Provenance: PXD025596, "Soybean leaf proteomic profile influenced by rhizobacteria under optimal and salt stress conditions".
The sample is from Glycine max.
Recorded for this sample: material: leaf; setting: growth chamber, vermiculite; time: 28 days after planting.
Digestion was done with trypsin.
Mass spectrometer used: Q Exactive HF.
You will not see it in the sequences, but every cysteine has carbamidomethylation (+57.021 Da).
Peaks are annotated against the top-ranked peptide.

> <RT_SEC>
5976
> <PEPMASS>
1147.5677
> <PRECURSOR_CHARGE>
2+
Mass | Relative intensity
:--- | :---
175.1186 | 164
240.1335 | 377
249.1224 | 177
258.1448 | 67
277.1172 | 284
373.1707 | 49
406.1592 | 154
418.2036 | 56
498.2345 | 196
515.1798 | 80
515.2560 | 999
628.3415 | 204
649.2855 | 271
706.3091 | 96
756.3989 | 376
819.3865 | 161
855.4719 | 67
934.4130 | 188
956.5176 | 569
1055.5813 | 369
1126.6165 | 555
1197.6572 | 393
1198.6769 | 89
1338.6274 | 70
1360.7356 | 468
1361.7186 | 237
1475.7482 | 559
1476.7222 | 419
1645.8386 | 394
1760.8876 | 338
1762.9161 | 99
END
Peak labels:
175.1186 → y1
418.2036 → y4
515.2560 → y5
628.3415 → y6
756.3989 → y7
855.4719 → y8
956.5176 → y9
1055.5813 → y10
1126.6165 → y11
1197.6572 → y12
1360.7356 → y13
1475.7482 → y14
1645.8386 → y16
1760.8876 → y17
277.1172 → b2
406.1592 → b3
649.2855 → b5
706.3091 → b6
819.3865 → b7
934.4130 → b8
1338.6274 → b12
498.2345 → y5-NH3
249.1224 → a2
240.1335 → int. EK-H2O
258.1448 → int. EK
373.1707 → int. EKD
Interpretation: FEEKDGIDYAAVTVQLPGGER - 99%
Modifications: none
Theoretical neutral mass: 2293.1226 Da
Precursor mass error: -0.8 ppm
Intensity explained: 89%
Bond coverage: 17 of 20
Precursor neutral mass: 2293.121 Da
Residues the ladder does not order: F1-E2, G18-E20